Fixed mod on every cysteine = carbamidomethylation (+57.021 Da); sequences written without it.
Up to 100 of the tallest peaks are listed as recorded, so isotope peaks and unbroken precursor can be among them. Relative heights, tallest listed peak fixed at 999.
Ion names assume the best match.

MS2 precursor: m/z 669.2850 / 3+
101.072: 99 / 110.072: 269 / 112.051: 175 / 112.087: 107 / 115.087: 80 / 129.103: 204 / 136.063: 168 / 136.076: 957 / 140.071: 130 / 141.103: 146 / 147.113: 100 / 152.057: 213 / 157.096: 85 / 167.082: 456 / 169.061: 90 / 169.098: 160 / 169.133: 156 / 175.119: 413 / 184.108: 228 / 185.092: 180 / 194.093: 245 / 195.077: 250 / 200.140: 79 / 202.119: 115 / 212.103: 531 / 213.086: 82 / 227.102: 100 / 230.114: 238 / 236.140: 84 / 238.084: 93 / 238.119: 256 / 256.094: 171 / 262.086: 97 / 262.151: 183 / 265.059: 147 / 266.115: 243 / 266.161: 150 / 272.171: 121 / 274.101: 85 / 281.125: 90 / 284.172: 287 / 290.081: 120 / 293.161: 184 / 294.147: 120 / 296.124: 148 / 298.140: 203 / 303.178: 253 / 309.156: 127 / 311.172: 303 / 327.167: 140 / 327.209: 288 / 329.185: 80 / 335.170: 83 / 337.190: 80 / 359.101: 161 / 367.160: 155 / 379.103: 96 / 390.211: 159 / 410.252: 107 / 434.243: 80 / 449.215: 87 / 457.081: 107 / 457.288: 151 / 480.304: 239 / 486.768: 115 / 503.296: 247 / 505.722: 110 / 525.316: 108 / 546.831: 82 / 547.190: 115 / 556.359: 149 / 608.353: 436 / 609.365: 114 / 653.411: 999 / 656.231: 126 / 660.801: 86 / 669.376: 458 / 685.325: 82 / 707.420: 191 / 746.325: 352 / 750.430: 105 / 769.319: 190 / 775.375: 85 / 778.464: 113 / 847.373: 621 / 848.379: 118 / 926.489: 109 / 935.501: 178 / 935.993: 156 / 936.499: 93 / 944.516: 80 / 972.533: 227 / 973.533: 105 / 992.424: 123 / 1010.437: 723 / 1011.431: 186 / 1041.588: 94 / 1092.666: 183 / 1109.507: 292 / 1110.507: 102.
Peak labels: 608.35 y6, 284.17 y2, 110.07 imm(H), 129.10 y1-H2O, 707.42 y7, 769.32 b7-H3PO4, 359.10 b3-H3PO4, 266.16 y2-H2O, 656.23 b6-H3PO4, 290.08 b2, 778.46 y8, 457.08 b3, 147.11 y1, 262.09 a2, 1041.59 y11-H3PO4
Rank 1: CES[Phospho]PEALPS[Phospho]PAVGAPVHK 0.90
Modifications: phosphorylation on S3 and phosphorylation on S9; Molecular formula: C80H130N22O32P2S; Calculated mass: 2004.8417 Da; Error: -4.3 ppm; Matched intensity: 14%; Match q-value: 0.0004; From protein: Uncharacterized protein (NCU08599, V5IRJ0); Location: 13-30; Species: Neurospora crassa

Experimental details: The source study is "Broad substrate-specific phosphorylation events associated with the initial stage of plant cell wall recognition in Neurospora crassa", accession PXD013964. The sample under study is from Neurospora crassa. Digestion enzyme: trypsin. The data come from Q Exactive.